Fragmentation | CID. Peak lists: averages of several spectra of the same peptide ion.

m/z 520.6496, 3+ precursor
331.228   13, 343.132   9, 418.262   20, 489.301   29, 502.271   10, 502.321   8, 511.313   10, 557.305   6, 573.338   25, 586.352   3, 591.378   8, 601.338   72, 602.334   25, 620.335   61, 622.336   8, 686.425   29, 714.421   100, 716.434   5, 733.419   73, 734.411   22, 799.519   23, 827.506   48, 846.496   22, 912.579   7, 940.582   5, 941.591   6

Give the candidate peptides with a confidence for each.
FRPTVLLLMASALK, probability 99%

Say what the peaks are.
mz,ion
331.228,y3
418.262,y4
489.301,y5
620.335,y6
733.419,y7
846.496,y8
502.271,b4
601.338,b5
714.421,b6
827.506,b7
940.582,b8
602.334,y6-H2O
573.338,a5
686.425,a6
799.519,a7
912.579,a8
734.411,y7 isotope
941.591,b8 isotope